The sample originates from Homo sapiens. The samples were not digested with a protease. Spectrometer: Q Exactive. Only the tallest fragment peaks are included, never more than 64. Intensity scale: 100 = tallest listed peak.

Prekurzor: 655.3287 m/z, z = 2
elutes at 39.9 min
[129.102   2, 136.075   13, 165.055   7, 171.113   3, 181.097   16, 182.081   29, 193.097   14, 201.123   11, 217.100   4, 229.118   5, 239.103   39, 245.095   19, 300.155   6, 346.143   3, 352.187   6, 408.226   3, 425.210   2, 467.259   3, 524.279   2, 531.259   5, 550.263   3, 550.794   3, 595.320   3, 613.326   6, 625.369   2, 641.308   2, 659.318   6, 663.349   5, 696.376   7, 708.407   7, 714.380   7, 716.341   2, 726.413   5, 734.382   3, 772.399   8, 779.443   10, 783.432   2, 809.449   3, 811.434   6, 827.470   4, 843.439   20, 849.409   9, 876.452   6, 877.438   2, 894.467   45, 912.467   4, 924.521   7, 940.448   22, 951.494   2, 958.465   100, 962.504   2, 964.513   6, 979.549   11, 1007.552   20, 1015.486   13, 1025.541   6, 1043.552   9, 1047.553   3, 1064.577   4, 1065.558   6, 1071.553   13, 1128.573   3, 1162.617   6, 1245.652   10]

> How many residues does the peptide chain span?
A total of 12 residues.

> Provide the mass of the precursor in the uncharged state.
With 1.00728 as the proton mass, (m/z − 1.00728) × 2 = 1308.643 Da.

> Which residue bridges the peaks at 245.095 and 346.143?
The interval measures 101.048 and matches threonine (T), residue mass 101.048.

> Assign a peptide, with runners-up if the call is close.
M(+15.99)PTGKQLADIGY
Confidence: very strong

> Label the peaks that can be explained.
y1 182.08 | y2 239.10 | y3 352.19 | y9 964.51 | y10 1065.56 | y11 1162.62 | b2 245.10 | b3 346.14 | b5 531.26 | b6 659.32 | b7 772.40 | b8 843.44 | b9 958.47 | b10 1071.55 | b11 1128.57 | y10-H2O 1047.55 | y10-H2O 2+ 524.28 | b2-CH4SO 181.10 | b5-CH4SO 467.26 | b6-CH4SO 595.32 | b6-H2O 641.31 | b7-CH4SO 708.41 | b8-CH4SO 779.44 | b9-CH4SO 894.47 | b9-H2O 940.45 | b10-CH4SO 1007.55 | b11-CH4SO 1064.58 | a2 217.10 | a10 1043.55 | int. IG 171.11 | int. DI-CO 201.12 | int. DI 229.12 | int. LAD 300.16 | int. PTGKQL 625.37 | Imm-Y 136.08